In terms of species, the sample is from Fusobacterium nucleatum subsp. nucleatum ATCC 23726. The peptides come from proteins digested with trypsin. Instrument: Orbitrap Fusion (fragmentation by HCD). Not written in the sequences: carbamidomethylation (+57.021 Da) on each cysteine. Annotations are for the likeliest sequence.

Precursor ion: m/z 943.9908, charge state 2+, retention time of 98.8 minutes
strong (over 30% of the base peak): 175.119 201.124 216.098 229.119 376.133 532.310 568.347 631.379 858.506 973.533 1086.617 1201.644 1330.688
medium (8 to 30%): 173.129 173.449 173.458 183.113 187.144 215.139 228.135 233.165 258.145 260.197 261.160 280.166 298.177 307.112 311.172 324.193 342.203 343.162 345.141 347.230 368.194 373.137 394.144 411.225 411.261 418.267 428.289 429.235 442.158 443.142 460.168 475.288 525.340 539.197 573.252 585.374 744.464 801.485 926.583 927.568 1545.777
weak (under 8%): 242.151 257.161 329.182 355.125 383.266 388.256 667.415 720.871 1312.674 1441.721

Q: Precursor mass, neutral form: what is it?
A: The m/z less the proton mass (1.00728), all multiplied by 2, is 1885.967 Da.

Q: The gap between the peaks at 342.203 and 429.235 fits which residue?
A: Gap: 87.032 | Match: serine (S) | Residue mass: 87.032

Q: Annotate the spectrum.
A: y2 (260.197); y3 (347.230); y4 (418.267); y5 (475.288); y6 (532.310); y7 (631.379); y8 (744.464); y9 (801.485); y10 (858.506); y11 (973.533); y12 (1086.617); y13 (1201.644); y14 (1330.688); y16 (1545.777); b2 (229.119); b3 (342.203); b4 (429.235); y14-H2O (1312.674); y15-NH3 (1441.721); y15-H2O^2 (720.871); b3-H2O (324.193); b4-H2O (411.225); a2 (201.124); int(SQ) (216.098); int(GGL) (228.135); int(LSQ-H2O) (311.172); int(LSQ) (329.182); int(IDGG) (343.162); int(SQE) (345.141); int(QED-H2O) (355.125); int(QED) (373.137); int(SQED) (460.168)

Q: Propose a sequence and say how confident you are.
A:
#1 DLLSQEDIDGGLVGGASLK | 0.99

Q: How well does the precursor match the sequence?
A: That is an error of +2.0 ppm, since the calculated m/z is 943.9889.

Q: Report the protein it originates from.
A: Triosephosphate isomerase (tpiA, Q8RDX7), residues 221 to 239.

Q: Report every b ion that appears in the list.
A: b2, b3 and b4.